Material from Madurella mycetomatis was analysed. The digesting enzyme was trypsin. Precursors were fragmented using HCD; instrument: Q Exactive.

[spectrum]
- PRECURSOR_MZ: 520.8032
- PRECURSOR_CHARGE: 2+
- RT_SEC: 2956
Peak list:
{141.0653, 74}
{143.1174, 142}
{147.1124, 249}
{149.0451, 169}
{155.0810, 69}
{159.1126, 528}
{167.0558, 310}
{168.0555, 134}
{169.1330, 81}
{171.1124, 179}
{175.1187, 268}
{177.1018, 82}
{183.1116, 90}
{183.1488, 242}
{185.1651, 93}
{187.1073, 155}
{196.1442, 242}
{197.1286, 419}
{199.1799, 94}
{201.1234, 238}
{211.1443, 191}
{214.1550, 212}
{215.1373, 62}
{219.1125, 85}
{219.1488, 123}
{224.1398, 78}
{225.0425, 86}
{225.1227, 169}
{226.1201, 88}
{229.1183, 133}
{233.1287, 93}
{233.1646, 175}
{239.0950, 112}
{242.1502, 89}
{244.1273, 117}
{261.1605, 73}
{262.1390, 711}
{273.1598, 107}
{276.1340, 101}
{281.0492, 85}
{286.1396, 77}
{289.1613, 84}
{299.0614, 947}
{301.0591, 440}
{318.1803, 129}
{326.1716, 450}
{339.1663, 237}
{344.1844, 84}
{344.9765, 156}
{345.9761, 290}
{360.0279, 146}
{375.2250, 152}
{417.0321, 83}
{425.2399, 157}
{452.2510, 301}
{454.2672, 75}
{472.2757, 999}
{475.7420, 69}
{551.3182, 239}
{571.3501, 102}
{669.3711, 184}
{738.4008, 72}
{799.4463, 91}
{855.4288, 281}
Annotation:
147.11,y(1)
214.16,a(2)
224.14,b(2)-H2O
225.12,b(2)-NH3
242.15,b(2)
244.13,y(2)-H2O
262.14,y(2)
326.17,internal-PLD
339.17,b(3)-H2O
375.23,y(3)
425.24,internal-DLVP
452.25,b(4)-H2O
454.27,y(4)-H2O
472.28,y(4)
551.32,b(5)-H2O
571.35,y(5)
799.45,y(7)
Best candidate: QLDLVPLDK [99%]
Chemical formula: C47H81N11O15 | Matched intensity: 35% | Protein match: Eukaryotic translation initiation factor 3 subunit B (PRT1, A0A175VUQ0) | Location: 109-117 | Taxon: Madurella mycetomatis | Residues the ladder does not order: Q1-L2, D3-L4